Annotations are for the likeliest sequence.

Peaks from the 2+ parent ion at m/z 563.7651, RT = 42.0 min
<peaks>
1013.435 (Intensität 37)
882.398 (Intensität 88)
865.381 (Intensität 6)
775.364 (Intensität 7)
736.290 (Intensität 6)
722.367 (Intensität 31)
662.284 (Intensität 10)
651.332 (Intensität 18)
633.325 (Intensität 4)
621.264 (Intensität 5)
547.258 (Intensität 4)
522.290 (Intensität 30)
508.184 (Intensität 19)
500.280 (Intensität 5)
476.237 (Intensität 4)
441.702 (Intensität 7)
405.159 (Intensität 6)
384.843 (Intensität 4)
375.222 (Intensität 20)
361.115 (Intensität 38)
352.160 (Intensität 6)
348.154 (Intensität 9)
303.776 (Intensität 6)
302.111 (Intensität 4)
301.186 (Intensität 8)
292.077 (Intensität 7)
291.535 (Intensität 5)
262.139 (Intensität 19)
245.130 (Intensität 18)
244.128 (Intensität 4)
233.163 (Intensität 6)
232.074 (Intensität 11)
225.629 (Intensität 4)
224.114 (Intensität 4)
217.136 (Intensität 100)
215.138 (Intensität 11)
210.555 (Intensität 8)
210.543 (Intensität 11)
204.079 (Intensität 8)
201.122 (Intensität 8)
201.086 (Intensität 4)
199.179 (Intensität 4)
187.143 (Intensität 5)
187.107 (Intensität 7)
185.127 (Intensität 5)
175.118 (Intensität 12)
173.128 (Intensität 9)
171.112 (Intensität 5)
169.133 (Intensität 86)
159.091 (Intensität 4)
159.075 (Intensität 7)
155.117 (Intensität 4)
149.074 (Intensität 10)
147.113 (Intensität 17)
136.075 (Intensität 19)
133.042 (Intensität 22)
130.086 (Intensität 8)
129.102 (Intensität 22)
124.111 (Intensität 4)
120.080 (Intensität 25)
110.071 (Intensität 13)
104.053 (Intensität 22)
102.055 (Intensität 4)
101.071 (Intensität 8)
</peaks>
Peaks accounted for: 147.113: y1; 262.139: y2; 375.222: y3; 522.290: y4; 651.332: y5; 722.367: y6; 882.398: y7; 441.702: y7++; 1013.435: y8; 245.130: b2; 405.159: b3; 129.102: y1-H2O; 130.086: y1-NH3; 244.128: y2-H2O; 633.325: y5-H2O; 217.136: a2; 201.086: int AE; 204.079: int C[Carbamidomethyl]A-CO; 232.074: int C[Carbamidomethyl]A; 292.077: int MC[Carbamidomethyl]; 348.154: int AEF; 361.115: int C[Carbamidomethyl]AE; 508.184: int C[Carbamidomethyl]AEF; 102.055: immonium E; 104.053: immonium M; 120.080: immonium F; 133.042: immonium C(cam)
Assignment: IMC[Carbamidomethyl]AEFLDK
How sure: 99%
Competing matches: nothing close
Calculated monoisotopic mass: 1125.5199 Da | Precursor error: -3.7 ppm | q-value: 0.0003 | Residues the ladder does not order: none

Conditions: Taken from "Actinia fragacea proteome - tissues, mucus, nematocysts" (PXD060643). The sample material stems from Actinia fragacea. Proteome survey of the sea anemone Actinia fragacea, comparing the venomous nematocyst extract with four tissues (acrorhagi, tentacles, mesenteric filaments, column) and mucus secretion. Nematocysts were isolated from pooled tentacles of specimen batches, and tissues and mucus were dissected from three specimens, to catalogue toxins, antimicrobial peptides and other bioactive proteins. For digestion, trypsin was used. Precursors were fragmented using HCD; instrument: Q Exactive HF.